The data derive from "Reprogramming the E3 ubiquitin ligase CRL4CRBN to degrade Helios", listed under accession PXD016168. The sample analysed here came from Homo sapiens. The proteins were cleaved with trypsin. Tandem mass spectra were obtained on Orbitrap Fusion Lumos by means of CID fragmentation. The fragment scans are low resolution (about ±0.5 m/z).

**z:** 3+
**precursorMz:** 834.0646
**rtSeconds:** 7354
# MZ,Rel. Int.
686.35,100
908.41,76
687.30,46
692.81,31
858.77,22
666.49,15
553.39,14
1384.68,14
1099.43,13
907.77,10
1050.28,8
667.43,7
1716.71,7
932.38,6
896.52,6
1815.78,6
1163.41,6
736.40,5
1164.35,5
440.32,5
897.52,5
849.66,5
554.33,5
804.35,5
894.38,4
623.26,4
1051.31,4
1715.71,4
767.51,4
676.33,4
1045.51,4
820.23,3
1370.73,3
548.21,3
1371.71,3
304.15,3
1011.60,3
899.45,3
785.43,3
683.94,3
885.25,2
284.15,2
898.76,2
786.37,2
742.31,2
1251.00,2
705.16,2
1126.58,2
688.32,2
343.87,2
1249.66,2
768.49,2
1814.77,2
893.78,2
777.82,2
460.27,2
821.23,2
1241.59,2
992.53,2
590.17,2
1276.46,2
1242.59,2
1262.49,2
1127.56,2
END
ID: (+229.16)-PLILTEDDDEDDDVPEGVER (0.99)
Molecular formula: C102[13C]4H167N24[15N]O44; Calculated mass: 2499.1703 Da; Precursor error: +0.7 ppm; Intensity explained: 63%; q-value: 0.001; Protein's organism: Homo sapiens; Order not shown by the fragments: P1-L2, D9-E10, P15-E16, G17-V18, E19-R20
Interpreted peaks: y2+ at 304.15 | y4+ at 460.27 | y6+ at 686.35 | y6++ at 343.87 | y7+ at 785.43 | b2+ at 440.32 | b3+ at 553.39 | b4+ at 666.49 | b5+ at 767.51 | b6+ at 896.52 | b7+ at 1011.60 | b8+ at 1126.58 | b10+ at 1370.73 | b14+ at 1814.77 | b14++ at 908.41 | b18++ at 1099.43 | y13-H2O++ at 736.40 | y15-NH3+ at 1716.71 | b3+ isotope at 554.33 | b4+ isotope at 667.43 | y6+ isotope at 687.30 | b5+ isotope at 768.49 | b8+ isotope at 1127.56 | b10+ isotope at 1371.71